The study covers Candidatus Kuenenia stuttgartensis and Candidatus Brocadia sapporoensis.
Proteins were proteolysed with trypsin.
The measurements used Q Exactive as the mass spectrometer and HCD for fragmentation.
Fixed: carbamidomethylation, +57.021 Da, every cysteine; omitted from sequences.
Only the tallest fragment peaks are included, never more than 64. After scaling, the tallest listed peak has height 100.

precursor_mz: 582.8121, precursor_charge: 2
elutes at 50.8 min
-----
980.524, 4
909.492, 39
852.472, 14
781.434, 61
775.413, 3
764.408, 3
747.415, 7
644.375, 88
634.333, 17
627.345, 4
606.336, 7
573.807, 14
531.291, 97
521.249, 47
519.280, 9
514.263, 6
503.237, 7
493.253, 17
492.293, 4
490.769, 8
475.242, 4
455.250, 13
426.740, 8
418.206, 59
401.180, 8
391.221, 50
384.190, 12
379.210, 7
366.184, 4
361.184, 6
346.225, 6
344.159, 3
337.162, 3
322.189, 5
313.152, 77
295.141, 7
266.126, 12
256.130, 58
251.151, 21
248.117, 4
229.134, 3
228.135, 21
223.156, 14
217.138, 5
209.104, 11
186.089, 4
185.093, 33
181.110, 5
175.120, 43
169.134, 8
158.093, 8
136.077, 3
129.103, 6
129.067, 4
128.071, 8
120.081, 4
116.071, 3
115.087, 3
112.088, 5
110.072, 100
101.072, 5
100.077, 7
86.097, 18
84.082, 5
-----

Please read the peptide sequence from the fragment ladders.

A precursor at m/z 582.8121 with charge 2+ means a neutral mass of 1163.610 Da.

y ladder (C-terminus first), start = water + proton (19.018):
y1 175.120: +156.102 = R
y? 361.184: +186.064 = maybe W, or A + D, or E + G; order not shown
y? 418.206: +57.022 = G
y? 531.291: +113.085 = L/I
y? 644.375: +113.084 = L/I
y? 781.434: +137.059 = H
y? 852.472: +71.038 = A
y? 909.492: +57.020 = G
y? 980.524: +71.032 = A
Between the last y ion and the whole peptide (MH+): 184.09 = maybe P + S; order not shown

The b series is read from the N-terminus and starts from a proton (1.007):
b1 128.071: +127.064 = V with the terminal +27.99
b2 185.093: +57.022 = G
b3 256.130: +71.037 = A
b4 313.152: +57.022 = G
b5 384.190: +71.038 = A
b6 521.249: +137.059 = H
b7 634.333: +113.084 = L/I
b8 747.415: +113.082 = L/I

Reading, N- to C-terminus: (fo)-VGAGAHLLG[gap 186.064]R (unresolved stretches are given as masses). L = Leu or Ile.

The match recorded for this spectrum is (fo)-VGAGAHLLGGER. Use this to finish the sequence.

186.064 Da is GE, whose residues add up to 186.064.
Total: 1163.605 Da calculated, 1163.610 Da from the precursor.

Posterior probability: 90%
Interpreted peaks: y1 at 175.12 | y3 at 361.18 | y4 at 418.21 | y5 at 531.29 | y6 at 644.38 | y7 at 781.43 | y7²⁺ at 391.22 | y8 at 852.47 | y8²⁺ at 426.74 | y9 at 909.49 | y9²⁺ at 455.25 | y10 at 980.52 | y10²⁺ at 490.77 | y11²⁺ at 519.28 | b1 at 128.07 | b2 at 185.09 | b3 at 256.13 | b4 at 313.15 | b5 at 384.19 | b6 at 521.25 | b7 at 634.33 | b8 at 747.42 | y1-NH3 at 158.09 | y3-NH3 at 344.16 | y4-NH3 at 401.18 | y5-NH3 at 514.26 | y6-NH3 at 627.35 | y7-NH3 at 764.41 | b4-H2O at 295.14 | b6-H2O at 503.24 | a1 at 100.08 | a3 at 228.14 | a6 at 493.25 | a7 at 606.34 | prec-H2O²⁺ at 573.81 | internal GA-CO at 101.07 | internal GA at 129.07 | internal AH-CO at 181.11 | internal GAG at 186.09 | internal AH at 209.10 | internal HL-CO at 223.16 | internal HL at 251.15 | internal GAH at 266.13 | internal AHL at 322.19 | internal AGAH at 337.16 | internal GAHL at 379.21 | Imm-L/I at 86.10 | Imm-H at 110.07 | Imm-R-NH3 at 112.09